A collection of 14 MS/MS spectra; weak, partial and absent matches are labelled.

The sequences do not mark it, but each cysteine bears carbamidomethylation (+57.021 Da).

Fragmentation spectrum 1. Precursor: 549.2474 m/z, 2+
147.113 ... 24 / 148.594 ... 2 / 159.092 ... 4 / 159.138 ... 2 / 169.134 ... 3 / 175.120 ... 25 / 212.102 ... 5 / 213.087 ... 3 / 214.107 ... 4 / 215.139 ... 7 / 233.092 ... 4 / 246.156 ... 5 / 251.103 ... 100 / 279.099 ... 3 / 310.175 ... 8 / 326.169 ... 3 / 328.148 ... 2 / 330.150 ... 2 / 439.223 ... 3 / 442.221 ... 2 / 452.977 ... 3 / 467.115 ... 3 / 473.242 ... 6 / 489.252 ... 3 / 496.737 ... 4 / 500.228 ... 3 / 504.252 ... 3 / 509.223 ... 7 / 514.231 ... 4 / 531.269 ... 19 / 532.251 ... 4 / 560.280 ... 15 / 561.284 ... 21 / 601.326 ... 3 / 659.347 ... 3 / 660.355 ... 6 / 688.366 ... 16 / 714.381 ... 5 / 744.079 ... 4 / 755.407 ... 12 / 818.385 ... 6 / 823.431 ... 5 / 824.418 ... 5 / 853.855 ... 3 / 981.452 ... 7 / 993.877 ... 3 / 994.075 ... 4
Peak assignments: -
First choice: no confident match

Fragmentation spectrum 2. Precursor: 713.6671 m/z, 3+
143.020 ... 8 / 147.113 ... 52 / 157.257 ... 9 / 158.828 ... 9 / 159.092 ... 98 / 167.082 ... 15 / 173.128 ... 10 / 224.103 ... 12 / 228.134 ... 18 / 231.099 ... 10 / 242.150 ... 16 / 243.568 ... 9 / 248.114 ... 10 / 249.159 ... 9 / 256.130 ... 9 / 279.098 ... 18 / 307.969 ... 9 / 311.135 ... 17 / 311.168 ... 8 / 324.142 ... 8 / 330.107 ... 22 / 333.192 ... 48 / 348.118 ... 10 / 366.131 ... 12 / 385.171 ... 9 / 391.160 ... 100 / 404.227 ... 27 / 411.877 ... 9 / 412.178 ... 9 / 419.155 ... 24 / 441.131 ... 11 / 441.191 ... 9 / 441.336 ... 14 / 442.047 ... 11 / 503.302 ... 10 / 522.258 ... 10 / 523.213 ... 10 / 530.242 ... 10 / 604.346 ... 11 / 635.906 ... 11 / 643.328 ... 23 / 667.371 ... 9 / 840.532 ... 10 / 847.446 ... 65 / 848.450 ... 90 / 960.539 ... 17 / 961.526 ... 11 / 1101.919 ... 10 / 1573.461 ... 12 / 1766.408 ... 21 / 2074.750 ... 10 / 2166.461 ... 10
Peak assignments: -
First choice: unknown

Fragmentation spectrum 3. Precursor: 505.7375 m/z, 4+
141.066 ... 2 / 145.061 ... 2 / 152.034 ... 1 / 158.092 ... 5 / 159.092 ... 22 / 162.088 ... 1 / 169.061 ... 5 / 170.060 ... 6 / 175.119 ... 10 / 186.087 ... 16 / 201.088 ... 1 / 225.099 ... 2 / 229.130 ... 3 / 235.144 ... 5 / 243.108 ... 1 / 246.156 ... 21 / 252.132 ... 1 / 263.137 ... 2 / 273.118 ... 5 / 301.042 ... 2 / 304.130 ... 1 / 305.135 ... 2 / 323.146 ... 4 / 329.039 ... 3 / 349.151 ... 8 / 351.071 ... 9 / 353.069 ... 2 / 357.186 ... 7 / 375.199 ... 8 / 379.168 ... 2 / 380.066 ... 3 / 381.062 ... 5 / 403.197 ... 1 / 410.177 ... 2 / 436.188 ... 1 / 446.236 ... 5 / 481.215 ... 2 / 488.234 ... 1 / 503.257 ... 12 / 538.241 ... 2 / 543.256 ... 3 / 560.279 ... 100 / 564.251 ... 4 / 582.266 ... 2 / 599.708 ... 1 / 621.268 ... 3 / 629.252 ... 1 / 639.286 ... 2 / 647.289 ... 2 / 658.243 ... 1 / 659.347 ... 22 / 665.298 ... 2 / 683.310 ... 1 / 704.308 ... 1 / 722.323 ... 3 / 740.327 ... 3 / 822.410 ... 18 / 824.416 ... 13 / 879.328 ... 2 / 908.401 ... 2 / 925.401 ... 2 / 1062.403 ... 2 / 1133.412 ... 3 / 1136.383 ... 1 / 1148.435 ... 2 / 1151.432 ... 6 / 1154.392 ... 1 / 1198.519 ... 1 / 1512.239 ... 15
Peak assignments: -
First choice: none found

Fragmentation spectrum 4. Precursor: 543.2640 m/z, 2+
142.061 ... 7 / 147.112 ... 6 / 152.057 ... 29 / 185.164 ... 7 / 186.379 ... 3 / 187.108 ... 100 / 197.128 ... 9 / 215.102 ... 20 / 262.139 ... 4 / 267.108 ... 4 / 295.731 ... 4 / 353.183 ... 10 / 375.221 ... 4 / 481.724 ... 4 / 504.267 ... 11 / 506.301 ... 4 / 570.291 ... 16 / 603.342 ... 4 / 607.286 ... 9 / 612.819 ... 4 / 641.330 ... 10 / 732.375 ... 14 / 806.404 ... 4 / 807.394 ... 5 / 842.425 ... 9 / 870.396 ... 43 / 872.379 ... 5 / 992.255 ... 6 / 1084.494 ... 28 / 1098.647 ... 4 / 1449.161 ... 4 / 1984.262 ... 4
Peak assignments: -
First choice: no peptide assigned

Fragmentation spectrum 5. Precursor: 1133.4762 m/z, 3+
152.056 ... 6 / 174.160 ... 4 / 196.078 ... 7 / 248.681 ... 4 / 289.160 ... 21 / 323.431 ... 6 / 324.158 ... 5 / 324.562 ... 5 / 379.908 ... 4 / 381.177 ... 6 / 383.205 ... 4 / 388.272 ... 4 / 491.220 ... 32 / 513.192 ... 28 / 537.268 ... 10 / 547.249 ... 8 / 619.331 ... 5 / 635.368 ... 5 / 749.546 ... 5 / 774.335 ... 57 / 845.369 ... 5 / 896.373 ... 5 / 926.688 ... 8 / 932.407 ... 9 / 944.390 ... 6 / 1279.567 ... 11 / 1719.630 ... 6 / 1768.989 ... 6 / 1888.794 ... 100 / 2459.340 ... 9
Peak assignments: -
First choice: not identified

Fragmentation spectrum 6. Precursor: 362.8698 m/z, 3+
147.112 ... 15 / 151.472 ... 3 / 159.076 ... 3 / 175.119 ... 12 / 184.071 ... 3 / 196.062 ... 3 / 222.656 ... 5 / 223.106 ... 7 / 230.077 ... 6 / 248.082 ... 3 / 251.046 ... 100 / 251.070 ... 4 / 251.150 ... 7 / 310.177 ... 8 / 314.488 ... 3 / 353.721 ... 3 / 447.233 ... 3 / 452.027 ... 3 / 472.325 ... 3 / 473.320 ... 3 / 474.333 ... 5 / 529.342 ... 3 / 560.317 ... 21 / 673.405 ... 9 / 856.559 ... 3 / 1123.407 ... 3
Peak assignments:
- y1, 147.11
- y2, 310.18
- y3, 447.23
- y4, 560.32
- y5, 673.41
First choice: LNDAILHYK
ID confidence: 95%
Modifications: none | Calculated monoisotopic mass: 1085.5869 Da | From protein: UDP-N-acetylglucosamine--peptide N-acetylglucosaminyltransferase (ogt-1, O18158) | Protein positions: 481-489

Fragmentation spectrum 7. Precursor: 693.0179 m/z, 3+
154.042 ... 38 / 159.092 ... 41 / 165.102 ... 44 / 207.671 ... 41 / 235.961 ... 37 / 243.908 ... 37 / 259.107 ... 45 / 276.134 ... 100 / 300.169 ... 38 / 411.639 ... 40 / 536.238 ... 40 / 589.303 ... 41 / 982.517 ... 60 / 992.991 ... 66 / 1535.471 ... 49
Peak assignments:
- imm W, 159.09
- b2-NH3, 259.11
- b2, 276.13
- y9, 982.52
First choice: FQIWDIEYTGDAIQHIK
ID confidence: 60%

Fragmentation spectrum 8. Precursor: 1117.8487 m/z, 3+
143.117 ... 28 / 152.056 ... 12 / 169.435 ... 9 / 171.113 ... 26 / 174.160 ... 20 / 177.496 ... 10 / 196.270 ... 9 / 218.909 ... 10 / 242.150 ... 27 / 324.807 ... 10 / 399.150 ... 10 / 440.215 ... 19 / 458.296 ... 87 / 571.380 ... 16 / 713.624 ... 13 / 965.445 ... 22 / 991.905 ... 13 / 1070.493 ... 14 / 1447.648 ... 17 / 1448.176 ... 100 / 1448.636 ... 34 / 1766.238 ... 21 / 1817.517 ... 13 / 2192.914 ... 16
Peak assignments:
- a2, 143.12
- b2, 171.11
- b3, 242.15
- internal PADD, 399.15
- b5-H2O, 440.22
- y4, 458.30
- y5, 571.38
- y20++, 1070.49
- b28++, 1447.65
First choice: AVASEPADDENLESVDEQAGGDESHIDIPTLK
ID confidence: 60%

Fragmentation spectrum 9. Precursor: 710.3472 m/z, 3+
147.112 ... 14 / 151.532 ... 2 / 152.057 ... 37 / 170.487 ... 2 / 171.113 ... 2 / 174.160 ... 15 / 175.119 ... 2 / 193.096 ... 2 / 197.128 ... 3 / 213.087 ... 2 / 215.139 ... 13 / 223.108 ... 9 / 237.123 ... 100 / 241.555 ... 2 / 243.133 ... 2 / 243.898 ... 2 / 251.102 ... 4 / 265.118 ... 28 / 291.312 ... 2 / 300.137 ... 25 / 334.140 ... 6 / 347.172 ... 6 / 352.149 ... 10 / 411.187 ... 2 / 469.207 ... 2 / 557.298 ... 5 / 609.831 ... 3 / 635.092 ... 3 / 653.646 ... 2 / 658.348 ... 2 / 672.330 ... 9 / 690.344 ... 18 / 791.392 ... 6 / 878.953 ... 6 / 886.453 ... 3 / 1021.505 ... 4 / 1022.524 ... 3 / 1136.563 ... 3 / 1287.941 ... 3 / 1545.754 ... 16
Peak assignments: -
First choice: not identified

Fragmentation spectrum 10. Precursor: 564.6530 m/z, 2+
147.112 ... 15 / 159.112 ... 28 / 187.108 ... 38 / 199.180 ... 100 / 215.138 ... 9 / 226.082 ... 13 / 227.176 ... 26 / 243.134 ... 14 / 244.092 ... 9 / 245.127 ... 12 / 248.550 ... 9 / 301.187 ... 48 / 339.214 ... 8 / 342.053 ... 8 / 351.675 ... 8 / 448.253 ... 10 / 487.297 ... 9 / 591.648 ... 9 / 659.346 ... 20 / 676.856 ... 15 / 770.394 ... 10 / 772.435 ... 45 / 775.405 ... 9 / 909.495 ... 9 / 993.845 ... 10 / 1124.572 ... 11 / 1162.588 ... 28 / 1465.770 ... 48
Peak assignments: -
First choice: unassigned

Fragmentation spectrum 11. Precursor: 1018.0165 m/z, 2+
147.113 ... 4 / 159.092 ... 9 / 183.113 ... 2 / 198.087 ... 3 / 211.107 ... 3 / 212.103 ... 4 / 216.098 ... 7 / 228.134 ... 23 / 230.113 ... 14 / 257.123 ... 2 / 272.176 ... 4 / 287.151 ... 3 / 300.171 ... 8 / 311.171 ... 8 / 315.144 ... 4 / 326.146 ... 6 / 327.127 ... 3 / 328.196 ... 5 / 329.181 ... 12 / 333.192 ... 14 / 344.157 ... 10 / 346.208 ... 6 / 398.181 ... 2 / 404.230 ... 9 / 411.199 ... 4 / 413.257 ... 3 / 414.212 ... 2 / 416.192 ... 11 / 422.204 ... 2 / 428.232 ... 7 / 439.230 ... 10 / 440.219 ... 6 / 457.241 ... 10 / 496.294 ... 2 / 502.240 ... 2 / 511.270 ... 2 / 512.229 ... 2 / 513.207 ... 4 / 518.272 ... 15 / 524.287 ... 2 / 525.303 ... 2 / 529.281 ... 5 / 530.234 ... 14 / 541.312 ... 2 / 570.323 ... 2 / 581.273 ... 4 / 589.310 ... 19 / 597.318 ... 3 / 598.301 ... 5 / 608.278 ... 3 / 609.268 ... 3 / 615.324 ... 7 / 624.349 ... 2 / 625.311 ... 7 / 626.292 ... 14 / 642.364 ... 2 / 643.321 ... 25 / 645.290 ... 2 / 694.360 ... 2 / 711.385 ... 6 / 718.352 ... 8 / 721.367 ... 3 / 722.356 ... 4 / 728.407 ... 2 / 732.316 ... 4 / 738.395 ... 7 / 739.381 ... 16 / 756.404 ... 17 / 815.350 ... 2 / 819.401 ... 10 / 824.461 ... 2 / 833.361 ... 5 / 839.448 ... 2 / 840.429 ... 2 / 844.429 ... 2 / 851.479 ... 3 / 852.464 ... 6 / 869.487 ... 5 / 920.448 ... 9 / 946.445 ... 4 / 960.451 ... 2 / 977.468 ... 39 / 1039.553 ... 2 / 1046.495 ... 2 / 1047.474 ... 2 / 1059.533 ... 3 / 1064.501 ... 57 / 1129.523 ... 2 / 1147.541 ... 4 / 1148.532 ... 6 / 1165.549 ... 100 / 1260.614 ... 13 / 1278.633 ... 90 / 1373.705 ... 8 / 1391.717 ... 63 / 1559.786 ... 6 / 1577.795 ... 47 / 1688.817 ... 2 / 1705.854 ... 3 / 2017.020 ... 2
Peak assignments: -
First choice: unknown

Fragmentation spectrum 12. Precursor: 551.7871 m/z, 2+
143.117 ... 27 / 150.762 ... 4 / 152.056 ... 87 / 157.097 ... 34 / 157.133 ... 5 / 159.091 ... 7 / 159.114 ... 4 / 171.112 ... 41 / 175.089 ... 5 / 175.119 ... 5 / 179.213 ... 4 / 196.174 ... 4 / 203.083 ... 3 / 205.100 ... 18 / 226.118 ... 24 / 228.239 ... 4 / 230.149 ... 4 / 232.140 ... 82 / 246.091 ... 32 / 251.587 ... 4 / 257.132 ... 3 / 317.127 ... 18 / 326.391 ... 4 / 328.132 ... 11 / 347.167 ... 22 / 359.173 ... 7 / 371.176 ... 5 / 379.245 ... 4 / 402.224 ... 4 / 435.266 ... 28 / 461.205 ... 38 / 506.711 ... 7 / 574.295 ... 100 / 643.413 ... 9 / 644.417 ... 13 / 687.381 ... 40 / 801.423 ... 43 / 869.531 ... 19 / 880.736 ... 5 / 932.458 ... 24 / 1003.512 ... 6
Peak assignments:
- a2, 143.12
- b2, 171.11
- y1, 175.12
- y2, 232.14
- y7, 932.46
- y8, 1003.51
First choice: VAYNYFLGR
ID confidence: 45%

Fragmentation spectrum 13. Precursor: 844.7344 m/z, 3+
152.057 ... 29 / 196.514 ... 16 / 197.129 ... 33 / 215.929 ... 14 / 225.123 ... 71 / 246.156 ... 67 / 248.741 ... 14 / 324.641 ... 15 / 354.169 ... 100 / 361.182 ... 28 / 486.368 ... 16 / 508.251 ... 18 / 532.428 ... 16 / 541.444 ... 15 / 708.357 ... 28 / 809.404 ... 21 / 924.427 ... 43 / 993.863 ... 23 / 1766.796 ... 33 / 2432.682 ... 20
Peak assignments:
- a2, 197.13
- b2, 225.12
- y2, 246.16
- b3, 354.17
- y3, 361.18
- y4, 508.25
- y6, 708.36
- y7, 809.40
- y8, 924.43
First choice: [Gln->pyro-Glu]-QLEAPFKPNIENDEDTSLFDAR
ID confidence: 90%
Modifications: cyclisation to pyroglutamate on the N-terminus | Calculated monoisotopic mass: 2531.1816 Da | From protein: Ribosomal protein S6 kinase beta (rsks-1, Q9NAH6) | Protein positions: 356-377

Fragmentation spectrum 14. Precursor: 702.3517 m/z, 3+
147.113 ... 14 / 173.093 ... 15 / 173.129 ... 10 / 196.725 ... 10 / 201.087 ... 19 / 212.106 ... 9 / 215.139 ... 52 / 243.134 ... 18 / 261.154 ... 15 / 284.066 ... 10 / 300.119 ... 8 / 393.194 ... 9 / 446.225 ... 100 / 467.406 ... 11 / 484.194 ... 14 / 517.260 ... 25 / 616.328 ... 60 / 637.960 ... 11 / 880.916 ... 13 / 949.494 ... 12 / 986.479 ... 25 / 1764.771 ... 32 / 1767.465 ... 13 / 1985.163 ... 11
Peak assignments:
- y1, 147.11
- a2, 173.09
- b2, 201.09
- internal PSD, 300.12
- y4, 446.23
- y5, 517.26
- y6, 616.33
- y9, 949.49
First choice: AEEATVEGLQQGYIVAPSDK
ID confidence: 90%
Modifications: none | Calculated monoisotopic mass: 2104.0324 Da | From protein: ATP-dependent RNA helicase (B0511.6, O61815) | Protein positions: 281-300

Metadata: The sample was taken from Caenorhabditis elegans. Proteins were digested with trypsin. Instrument: Q Exactive. The peak lists were processed by MaxQuant, which moves fragments of known charge to their 1+ m/z.